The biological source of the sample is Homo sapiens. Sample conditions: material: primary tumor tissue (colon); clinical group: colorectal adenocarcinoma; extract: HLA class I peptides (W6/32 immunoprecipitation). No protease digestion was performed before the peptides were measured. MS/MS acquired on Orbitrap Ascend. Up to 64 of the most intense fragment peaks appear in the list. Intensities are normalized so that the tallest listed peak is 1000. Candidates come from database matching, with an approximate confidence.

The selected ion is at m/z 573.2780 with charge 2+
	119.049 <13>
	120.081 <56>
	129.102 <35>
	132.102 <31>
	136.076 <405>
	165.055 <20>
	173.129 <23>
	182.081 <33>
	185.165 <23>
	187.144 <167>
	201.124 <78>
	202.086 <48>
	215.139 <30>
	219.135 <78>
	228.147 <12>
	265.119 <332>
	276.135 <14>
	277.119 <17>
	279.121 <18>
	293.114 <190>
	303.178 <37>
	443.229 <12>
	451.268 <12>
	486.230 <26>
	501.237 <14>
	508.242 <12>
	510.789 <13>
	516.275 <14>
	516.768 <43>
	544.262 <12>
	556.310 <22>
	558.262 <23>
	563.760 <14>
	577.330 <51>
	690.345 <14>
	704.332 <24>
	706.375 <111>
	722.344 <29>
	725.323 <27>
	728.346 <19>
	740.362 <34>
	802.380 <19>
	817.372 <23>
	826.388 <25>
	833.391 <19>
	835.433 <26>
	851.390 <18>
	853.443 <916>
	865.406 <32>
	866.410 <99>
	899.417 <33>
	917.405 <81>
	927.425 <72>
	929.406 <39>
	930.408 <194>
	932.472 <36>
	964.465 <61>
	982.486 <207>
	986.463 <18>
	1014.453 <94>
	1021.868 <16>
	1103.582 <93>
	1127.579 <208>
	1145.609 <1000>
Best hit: YEFERTTSI
Match confidence: firm
Modifications: none; Formula: C51H76N12O18; Precursor error: +1.2 ppm; Bonds covered: 7 of 8; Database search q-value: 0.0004; Protein: Centrosomal protein of 76 kDa (CEP76, Q8TAP6); Measured neutral mass: 1144.541 Da
Peak assignments: 132.102 is y1; 219.135 is y2; 577.330 is y5; 706.375 is y6; 853.443 is y7; 982.486 is y8; 293.114 is b2; 725.323 is b5; 927.425 is b7; 1014.453 is b8; 201.124 is y2-H2O; 835.433 is y7-H2O; 265.119 is a2; 986.463 is a8; 277.119 is EF internal; 120.081 is immonium F; 136.076 is immonium Y